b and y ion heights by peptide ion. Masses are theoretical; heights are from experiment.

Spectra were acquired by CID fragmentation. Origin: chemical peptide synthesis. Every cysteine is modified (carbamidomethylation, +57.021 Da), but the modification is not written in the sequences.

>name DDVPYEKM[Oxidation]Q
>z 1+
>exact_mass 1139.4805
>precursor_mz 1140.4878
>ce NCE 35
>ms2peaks
330.13   0.001 [b3]; 422.21   0.083 [y3]; 427.18   0.005 [b4]; 551.25   0.066 [y4]
590.25   0.011 [b5]; 714.31   0.024 [y5]; 719.29   0.124 [b6]; 811.37   1.000 [y6]
847.38   0.066 [b7]; 910.43   0.852 [y7]; 994.42   0.292 [b8]; 1025.46   0.165 [y8]
//

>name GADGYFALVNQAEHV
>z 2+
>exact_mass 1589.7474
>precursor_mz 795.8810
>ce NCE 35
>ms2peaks
244.09   0.004 [b3]; 255.15   0.049 [y2]; 301.11   0.008 [b4]; 384.19   0.046 [y3]
455.22   0.135 [y4]; 455.24   0.135 [y8²⁺]; 464.18   0.083 [b5]; 564.30   0.018 [y10²⁺]
583.28   0.121 [y5]; 611.25   0.092 [b6]; 645.83   0.018 [y11²⁺]; 674.34   0.017 [y12²⁺]
682.28   0.154 [b7]; 697.33   1.000 [y6]; 731.85   0.021 [y13²⁺]; 737.34   0.224 [b14²⁺]
767.37   0.064 [y14²⁺]; 795.37   0.001 [b8]; 796.39   0.001 [y7]; 894.44   0.469 [b9]
909.48   0.443 [y8]; 980.52   0.482 [y9]; 1008.48   0.061 [b10]; 1127.58   0.394 [y10]
1136.54   0.104 [b11]; 1207.57   0.054 [b12]; 1290.65   0.021 [y11]; 1336.62   0.055 [b13]
1347.67   0.012 [y12]; 1462.70   0.002 [y13]; 1473.68   0.001 [b14]
//

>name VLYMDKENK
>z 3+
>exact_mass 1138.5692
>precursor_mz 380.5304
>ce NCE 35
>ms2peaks
131.08   0.001 [y2²⁺]; 147.11   0.013 [y1]; 195.60   0.001 [y3²⁺]; 213.16   0.455 [b2]
259.65   0.039 [y4²⁺]; 261.16   0.098 [y2]; 317.16   0.015 [y5²⁺]; 382.68   0.001 [y6²⁺]
390.20   0.010 [y3]; 440.22   0.034 [b7²⁺]; 497.24   0.007 [b8²⁺]; 507.26   0.010 [b4]
518.29   0.023 [y4]; 520.76   1.000 [y8²⁺]; 622.29   0.009 [b5]; 633.32   0.049 [y5]
750.39   0.002 [b6]; 764.36   0.021 [y6]; 879.43   0.001 [b7]; 927.42   0.001 [y7]
//

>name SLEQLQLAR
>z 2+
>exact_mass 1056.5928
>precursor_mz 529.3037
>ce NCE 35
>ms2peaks
175.12   0.176 [y1]; 201.12   0.263 [b2]; 244.15   0.012 [y4²⁺]; 246.16   0.514 [y2]
300.70   0.022 [y5²⁺]; 330.17   0.172 [b3]; 359.24   0.657 [y3]; 364.72   0.011 [y6²⁺]
429.25   0.658 [y7²⁺]; 458.22   0.186 [b4]; 485.79   0.069 [y8²⁺]; 487.30   1.000 [y4]
571.31   0.436 [b5]; 600.38   0.512 [y5]; 699.37   0.310 [b6]; 728.44   0.627 [y6]
812.45   0.373 [b7]; 857.48   0.844 [y7]; 883.49   0.291 [b8]; 970.57   0.001 [y8]
//

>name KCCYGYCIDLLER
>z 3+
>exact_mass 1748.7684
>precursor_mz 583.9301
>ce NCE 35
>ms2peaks
175.12   0.029 [y1]; 209.13   0.001 [y3²⁺]; 225.09   0.001 [b3²⁺]; 265.67   0.010 [y4²⁺]
289.13   0.012 [b2]; 304.16   0.208 [y2]; 306.62   0.004 [b4²⁺]; 323.18   0.021 [y5²⁺]
335.13   0.015 [b5²⁺]; 379.72   0.130 [y6²⁺]; 416.66   0.100 [b6²⁺]; 417.25   0.449 [y3]
449.16   0.027 [b3]; 459.74   0.224 [y7²⁺]; 496.67   0.456 [b7²⁺]; 530.33   0.252 [y4]
541.27   0.079 [y8²⁺]; 553.22   0.636 [b8²⁺]; 569.78   0.035 [y9²⁺]; 610.73   0.259 [b9²⁺]
612.23   0.090 [b4]; 645.36   1.000 [y5]; 651.31   0.030 [y10²⁺]; 667.27   0.292 [b10²⁺]
669.25   0.153 [b5]; 723.81   0.203 [b11²⁺]; 731.33   0.022 [y11²⁺]; 758.44   0.534 [y6]
788.34   0.138 [b12²⁺]; 811.34   0.011 [y12²⁺]; 832.31   0.246 [b6]; 918.47   0.187 [y7]
992.34   0.162 [b7]; 1081.53   0.007 [y8]; 1105.43   0.019 [b8]; 1138.56   0.001 [y9]
1220.45   0.008 [b9]; 1301.62   0.002 [y10]; 1333.54   0.001 [b10]
//

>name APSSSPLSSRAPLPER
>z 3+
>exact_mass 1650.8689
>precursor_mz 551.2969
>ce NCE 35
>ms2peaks
169.10   0.028 [b2]; 175.12   0.007 [y1]; 201.11   0.001 [y3²⁺]; 256.13   0.015 [b3]
304.16   0.001 [y2]; 306.18   0.005 [y5²⁺]; 343.16   0.010 [b4]; 401.21   0.007 [y3]
419.75   0.004 [y7²⁺]; 430.19   0.032 [b5]; 463.26   0.014 [y8²⁺]; 485.75   0.011 [b10²⁺]
506.78   0.031 [y9²⁺]; 514.30   0.005 [y4]; 563.32   0.015 [y10²⁺]; 569.80   0.001 [b12²⁺]
611.85   0.273 [y11²⁺]; 626.34   0.007 [b13²⁺]; 640.33   0.004 [b7]; 655.36   0.179 [y12²⁺]
682.39   0.012 [y6]; 698.88   0.231 [y13²⁺]; 727.36   0.005 [b8]; 739.39   0.030 [b15²⁺]
742.40   1.000 [y14²⁺]; 790.92   0.064 [y15²⁺]; 814.39   0.002 [b9]; 838.49   0.001 [y7]
970.50   0.001 [b10]; 1041.53   0.002 [b11]; 1251.67   0.001 [b13]; 1309.72   0.002 [y12]
//

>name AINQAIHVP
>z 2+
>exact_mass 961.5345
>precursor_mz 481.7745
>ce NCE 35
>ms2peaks
185.13   0.212 [b2]; 215.14   0.086 [y2]; 233.14   0.010 [y4²⁺]; 299.17   0.108 [b3]
352.20   0.860 [y3]; 374.71   0.057 [b7²⁺]; 389.71   1.000 [y7²⁺]; 424.24   0.311 [b8²⁺]
427.23   0.206 [b4]; 446.26   0.121 [y8²⁺]; 465.28   0.481 [y4]; 498.27   0.281 [b5]
536.32   0.308 [y5]; 611.35   0.550 [b6]; 664.38   0.182 [y6]; 748.41   0.151 [b7]
778.42   0.771 [y7]; 847.48   0.678 [b8]
//

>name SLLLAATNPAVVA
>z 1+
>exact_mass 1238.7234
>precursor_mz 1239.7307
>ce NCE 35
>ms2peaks
427.29   0.015 [b4]; 456.28   0.039 [y5]; 498.33   0.024 [b5]; 569.37   0.042 [b6]
570.32   0.036 [y6]; 670.41   0.048 [b7]; 671.37   0.043 [y7]; 742.41   0.023 [y8]
784.46   0.219 [b8]; 813.45   0.046 [y9]; 881.51   0.032 [b9]; 926.53   0.028 [y10]
952.55   0.098 [b10]; 1039.61   0.023 [y11]; 1051.61   0.842 [b11]; 1150.68   1.000 [b12]
1152.70   0.031 [y12]
//

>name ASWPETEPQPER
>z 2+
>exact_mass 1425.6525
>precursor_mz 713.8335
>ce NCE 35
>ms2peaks
304.16   0.003 [y2]; 345.16   0.044 [b3]; 378.19   0.001 [y6²⁺]; 401.21   0.184 [y3]
428.71   0.003 [y7²⁺]; 442.21   0.012 [b4]; 493.23   0.001 [y8²⁺]; 529.27   0.028 [y4]
541.76   1.000 [y9²⁺]; 571.25   0.037 [b5]; 626.33   0.528 [y5]; 634.80   0.838 [y10²⁺]
672.30   0.049 [b6]; 678.31   0.021 [y11²⁺]; 755.37   0.118 [y6]; 801.34   0.203 [b7]
856.42   0.121 [y7]; 898.39   0.004 [b8]; 985.46   0.059 [y8]; 1026.45   0.155 [b9]
1082.51   0.904 [y9]; 1123.51   0.002 [b10]; 1252.55   0.033 [b11]; 1268.59   0.005 [y10]
//